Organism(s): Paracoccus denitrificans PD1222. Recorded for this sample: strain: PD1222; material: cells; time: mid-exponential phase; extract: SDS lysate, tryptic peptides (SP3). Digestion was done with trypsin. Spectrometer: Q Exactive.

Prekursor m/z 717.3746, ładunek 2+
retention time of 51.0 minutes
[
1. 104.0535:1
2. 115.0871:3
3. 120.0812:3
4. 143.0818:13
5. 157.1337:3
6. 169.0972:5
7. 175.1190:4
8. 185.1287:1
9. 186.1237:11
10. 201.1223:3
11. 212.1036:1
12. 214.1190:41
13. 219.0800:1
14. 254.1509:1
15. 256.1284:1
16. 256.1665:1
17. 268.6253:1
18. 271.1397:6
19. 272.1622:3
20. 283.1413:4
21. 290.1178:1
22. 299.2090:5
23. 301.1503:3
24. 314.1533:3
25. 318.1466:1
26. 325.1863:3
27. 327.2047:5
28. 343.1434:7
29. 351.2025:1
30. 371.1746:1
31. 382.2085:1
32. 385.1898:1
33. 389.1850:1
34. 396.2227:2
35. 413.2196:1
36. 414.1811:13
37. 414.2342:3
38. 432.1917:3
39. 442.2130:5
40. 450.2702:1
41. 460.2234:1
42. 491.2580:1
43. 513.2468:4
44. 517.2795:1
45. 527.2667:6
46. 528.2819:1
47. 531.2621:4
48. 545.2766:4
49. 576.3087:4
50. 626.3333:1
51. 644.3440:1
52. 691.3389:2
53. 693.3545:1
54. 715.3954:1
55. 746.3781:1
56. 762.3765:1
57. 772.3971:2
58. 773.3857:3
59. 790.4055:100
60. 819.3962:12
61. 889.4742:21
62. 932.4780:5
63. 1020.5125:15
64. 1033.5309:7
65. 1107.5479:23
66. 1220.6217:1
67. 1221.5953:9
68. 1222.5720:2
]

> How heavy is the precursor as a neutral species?
The value is 1432.735 Da, the product of (m/z − 1.00728) and 2.

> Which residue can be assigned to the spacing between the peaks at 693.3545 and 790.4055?
Measured gap 97.0510 versus residue mass 97.0528: a match to proline (P).

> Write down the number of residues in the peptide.
15 residues.

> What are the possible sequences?
AAALSMVPTTTSAGR (0.99)

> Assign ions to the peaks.
104.05 imm. M, 115.09 a2, 143.08 b2, 157.13 int AL-CO, 175.12 y1, 185.13 int AL, 186.12 a3, 201.12 int LS, 214.12 b3, 219.08 int SM, 254.15 int ALS-H2O, 256.17 int AAL, 272.16 int ALS, 299.21 a4, 318.15 int SMV, 327.20 b4, 396.22 b5-H2O, 414.23 b5, 491.26 y5, 517.28 a6, 527.27 b6-H2O, 545.28 b6, 626.33 b7-H2O, 644.34 b7, 693.35 y7, 772.40 y8-H2O, 773.39 y8-NH3, 790.41 y8, 889.47 y9, 1020.51 y10, 1107.55 y11, 1220.62 y12
Likely co-fragmented peptide: NVGMTIGADGSISGR, 2+, precursor 717.85. Ions: 271.14 b3, 576.31 y6, 691.34 y7, 762.38 y8, 819.40 y9, 932.48 y10, 1033.53 y11, 1221.60 y13